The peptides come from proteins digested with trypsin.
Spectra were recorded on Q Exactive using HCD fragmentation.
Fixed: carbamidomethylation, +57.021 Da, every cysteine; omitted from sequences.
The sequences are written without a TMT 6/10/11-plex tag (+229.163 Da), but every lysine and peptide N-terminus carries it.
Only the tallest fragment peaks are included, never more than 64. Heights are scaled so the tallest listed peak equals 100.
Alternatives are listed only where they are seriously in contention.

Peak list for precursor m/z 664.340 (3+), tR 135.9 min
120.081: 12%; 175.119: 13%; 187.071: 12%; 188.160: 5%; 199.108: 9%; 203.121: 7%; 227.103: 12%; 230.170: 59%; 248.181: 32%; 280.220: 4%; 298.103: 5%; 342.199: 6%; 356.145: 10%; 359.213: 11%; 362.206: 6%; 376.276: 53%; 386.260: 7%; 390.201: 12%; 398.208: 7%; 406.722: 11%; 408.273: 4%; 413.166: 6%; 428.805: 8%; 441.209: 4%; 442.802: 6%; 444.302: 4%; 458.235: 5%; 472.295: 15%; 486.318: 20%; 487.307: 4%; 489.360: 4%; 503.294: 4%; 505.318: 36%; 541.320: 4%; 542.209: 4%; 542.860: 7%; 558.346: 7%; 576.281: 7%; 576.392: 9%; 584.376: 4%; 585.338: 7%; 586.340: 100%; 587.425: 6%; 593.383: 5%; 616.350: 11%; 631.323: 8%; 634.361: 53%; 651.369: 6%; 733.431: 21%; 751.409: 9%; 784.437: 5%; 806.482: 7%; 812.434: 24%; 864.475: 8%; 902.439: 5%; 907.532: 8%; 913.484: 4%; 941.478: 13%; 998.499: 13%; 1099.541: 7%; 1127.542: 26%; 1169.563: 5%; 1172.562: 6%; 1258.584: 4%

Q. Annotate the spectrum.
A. b3 586.340, cleaved tag 230.170, y3 634.361, y1 376.276, y2 505.318, b8 1127.542, b5 812.434, y4 733.431, b2 472.295, b7 998.499, b6 941.478, PE internal 227.103, EG internal 187.071, b1 359.213, y3-H2O 616.350, PEE internal 356.145, PE-CO internal 199.108, y5 864.475, a8 1099.541, a3 558.346, PEEG internal 413.166, a5 784.437, a6 913.484, a2 444.302, y2-H2O 487.307, b9 1258.584, PEEGE internal 542.209

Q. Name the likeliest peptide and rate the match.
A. ELNPEEGEMVEEK
Chance of being right: 0.99

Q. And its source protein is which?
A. Microtubule-actin cross-linking factor 1, isoforms 6/7 (MACF1, O94854), residues 1976 to 1988.

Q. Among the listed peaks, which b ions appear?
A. b1, b2, b3, b5, b6, b7, b8 and b9.

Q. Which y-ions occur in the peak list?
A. y1, y2, y3, y4 and y5.